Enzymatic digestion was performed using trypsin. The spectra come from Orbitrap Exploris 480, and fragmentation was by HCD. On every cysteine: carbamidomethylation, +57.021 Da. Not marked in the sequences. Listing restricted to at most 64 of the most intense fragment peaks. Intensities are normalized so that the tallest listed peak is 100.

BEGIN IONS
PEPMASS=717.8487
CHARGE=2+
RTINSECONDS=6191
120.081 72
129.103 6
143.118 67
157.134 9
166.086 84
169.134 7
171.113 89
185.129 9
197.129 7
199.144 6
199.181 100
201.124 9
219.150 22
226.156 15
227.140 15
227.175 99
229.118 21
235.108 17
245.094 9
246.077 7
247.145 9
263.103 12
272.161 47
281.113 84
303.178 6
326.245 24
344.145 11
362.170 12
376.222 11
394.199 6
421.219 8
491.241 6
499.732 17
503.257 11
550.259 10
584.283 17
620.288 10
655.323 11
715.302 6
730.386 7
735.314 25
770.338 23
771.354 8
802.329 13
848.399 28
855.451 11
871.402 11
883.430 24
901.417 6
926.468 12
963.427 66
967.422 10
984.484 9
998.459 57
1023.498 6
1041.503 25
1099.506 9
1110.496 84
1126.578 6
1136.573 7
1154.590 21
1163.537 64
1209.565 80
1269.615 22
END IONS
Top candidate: GLTPVSHYADLDF
Probability correct: 99%
Elemental formula: C66H95N15O21; Intensity explained: 42%; Bond coverage: 7 of 12; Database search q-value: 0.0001; Residues the ladder does not order: G1-L2, P4-V5, S6-A9
Ion assignments: b2 171.113; y1 166.086; y2 281.113; immonium F 120.081; a2 143.118; y10 1163.537; b3 272.161; b10 1041.503; b12 1269.615; b11 1154.590; int. PVSHY 584.283; y2-H2O 263.103; b9 926.468; int. DLD 344.145; int. PVSHYA 655.323; y8 967.422; int. PVSH 421.219; b11-H2O 1136.573; y3 394.199; b10-H2O 1023.498
Apparently also in the isolation window: LIVFDIDEDTGAK, 2+, precursor 718.37. Ions: b2 227.175; b3 326.245; y4 376.222; y6 620.288; y7 735.314; y8 848.399; y9 963.427; y10 1110.496; y11 1209.565